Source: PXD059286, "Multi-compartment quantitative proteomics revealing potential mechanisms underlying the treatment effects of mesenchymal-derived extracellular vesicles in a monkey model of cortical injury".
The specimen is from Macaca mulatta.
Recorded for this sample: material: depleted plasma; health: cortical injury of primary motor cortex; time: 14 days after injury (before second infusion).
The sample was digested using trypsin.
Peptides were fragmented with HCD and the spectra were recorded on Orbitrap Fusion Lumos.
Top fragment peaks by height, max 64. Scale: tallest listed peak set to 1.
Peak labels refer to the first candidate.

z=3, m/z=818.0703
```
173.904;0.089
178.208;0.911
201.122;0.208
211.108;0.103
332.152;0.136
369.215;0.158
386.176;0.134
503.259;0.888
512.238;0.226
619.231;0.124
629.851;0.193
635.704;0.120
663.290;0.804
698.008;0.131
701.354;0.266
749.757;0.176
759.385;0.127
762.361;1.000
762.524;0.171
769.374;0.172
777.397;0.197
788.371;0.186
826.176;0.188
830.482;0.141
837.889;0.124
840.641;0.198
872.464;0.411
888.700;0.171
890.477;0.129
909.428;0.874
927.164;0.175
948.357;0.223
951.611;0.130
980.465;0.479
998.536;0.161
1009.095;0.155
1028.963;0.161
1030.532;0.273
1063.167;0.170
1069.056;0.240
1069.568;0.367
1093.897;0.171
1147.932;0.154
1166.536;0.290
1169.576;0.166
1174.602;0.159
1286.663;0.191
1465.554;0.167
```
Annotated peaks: no assignments
Match: no peptide assigned
Observed mass: 2451.189 Da